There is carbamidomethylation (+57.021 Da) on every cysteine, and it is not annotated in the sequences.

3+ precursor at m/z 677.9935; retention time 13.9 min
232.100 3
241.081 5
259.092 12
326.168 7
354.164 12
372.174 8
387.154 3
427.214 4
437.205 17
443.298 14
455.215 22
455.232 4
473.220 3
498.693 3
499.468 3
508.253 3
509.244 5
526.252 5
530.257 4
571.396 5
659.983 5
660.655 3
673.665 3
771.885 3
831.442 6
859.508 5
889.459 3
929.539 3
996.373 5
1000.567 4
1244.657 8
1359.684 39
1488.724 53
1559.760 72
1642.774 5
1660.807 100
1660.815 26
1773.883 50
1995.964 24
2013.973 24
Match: EELTAEDEDAASEAKPAKK
Confidence in the match: almost certain, 99%
Molecular formula: C84H138N22O36
Precursor mass error: -2.8 ppm
Share of listed intensity explained: 73%
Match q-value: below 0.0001
From protein: Trigger factor (tig, Q57DK9)
Protein positions: 438-456
Taxon: Brucella abortus
Precursor neutral mass: 2030.959 Da
Peak labels:
ion	m/z
b2-H2O	241.081
b2	259.092
b3-H2O	354.164
b3	372.174
int EDAA	387.154
y4	443.298
b4-H2O	455.215
b4	473.220
b5-H2O	526.252
y5	571.396
y9	929.539
y10	1000.567
y12	1244.657
y13	1359.684
y14	1488.724
y15	1559.760
y16-H2O	1642.774
y16	1660.807
y17	1773.883

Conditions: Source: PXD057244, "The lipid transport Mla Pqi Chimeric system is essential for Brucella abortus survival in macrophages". Material from Brucella abortus was analysed. The sample: material: cell lysate; extract: Strep-tag affinity pull-down of MpcA (MagStrep XT beads). The digesting enzyme was trypsin. The mass spectrometer was timsTOF Pro.